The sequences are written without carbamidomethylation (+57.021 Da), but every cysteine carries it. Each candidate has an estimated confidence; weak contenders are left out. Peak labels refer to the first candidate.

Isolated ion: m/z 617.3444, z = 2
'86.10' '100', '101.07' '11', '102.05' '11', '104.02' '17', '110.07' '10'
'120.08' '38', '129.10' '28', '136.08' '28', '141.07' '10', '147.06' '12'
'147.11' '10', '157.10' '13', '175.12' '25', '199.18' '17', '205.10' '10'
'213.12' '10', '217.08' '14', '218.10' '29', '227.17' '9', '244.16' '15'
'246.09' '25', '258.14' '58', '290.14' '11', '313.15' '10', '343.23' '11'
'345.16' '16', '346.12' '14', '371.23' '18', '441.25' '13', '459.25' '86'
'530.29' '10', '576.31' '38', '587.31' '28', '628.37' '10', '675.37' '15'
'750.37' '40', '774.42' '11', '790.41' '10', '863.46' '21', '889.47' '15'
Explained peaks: 147.11: y1, 459.25: y5, 530.29: y6, 587.31: y7, 750.37: y8, 863.46: y9, 258.14: b3, 371.23: b4, 129.10: y1-H2O, 441.25: y5-H2O, 343.23: a4, 199.18: internal LL-CO, 227.17: internal LL, 313.15: internal PGTG, 86.10: Imm-L/I, 136.08: Imm-Y
Top hit: SGLLLYGAPGTGK - very high, 99%
Mods: none | Molecular formula: C56H92N14O17 | Precursor mass error: -1.8 ppm | Measured neutral mass: 1232.674 Da

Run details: The sample was prepared from Mytilus edulis. Experimental condition: material: digestive gland mitochondria; extract: phosphoprotein enrichment; treatment: normoxic control. The digesting enzyme was trypsin. The instrument in this experiment was Q Exactive.